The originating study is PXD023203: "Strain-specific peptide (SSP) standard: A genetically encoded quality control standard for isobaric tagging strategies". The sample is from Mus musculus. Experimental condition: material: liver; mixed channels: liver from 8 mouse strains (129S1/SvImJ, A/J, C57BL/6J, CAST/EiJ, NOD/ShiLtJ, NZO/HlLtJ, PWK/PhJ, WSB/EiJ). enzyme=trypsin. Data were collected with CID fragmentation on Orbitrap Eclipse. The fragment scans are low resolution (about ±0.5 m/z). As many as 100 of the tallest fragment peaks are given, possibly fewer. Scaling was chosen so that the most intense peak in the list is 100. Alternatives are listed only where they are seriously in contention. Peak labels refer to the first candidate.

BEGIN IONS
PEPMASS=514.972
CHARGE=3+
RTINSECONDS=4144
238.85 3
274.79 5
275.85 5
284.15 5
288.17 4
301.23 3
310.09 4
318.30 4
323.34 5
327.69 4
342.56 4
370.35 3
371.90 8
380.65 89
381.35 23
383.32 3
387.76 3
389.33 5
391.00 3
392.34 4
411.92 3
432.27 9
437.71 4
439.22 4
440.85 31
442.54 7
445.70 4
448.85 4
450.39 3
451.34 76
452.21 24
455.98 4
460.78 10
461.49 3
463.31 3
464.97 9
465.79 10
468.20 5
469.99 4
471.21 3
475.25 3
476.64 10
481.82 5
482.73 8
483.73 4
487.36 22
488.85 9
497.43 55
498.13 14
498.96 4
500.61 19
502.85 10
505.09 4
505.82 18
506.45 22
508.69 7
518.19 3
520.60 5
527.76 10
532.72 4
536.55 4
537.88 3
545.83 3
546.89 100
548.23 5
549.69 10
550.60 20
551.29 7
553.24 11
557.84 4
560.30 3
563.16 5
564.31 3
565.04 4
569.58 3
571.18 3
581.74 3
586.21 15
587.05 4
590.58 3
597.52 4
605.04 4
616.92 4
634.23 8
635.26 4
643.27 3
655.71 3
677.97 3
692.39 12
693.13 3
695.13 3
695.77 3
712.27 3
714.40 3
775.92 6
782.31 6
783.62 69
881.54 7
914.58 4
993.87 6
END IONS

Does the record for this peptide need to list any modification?
Yes, list a TMTpro tag on the N-terminus and a TMTpro tag on K8.

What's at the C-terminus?
Lysine, written K.

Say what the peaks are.
451.34: y1 | 550.60: y2 | 380.65: y4(2+) | 498.13: y6(2+) | 549.69: b2 | 783.62: b4 | 440.85: b5(2+) | 497.43: b6(2+) | 546.89: b7(2+) | 452.21: y1 isotope

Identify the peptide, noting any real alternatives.
(tmtpro)-EDYAPLVK(tmtpro), 90%

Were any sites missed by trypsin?
No.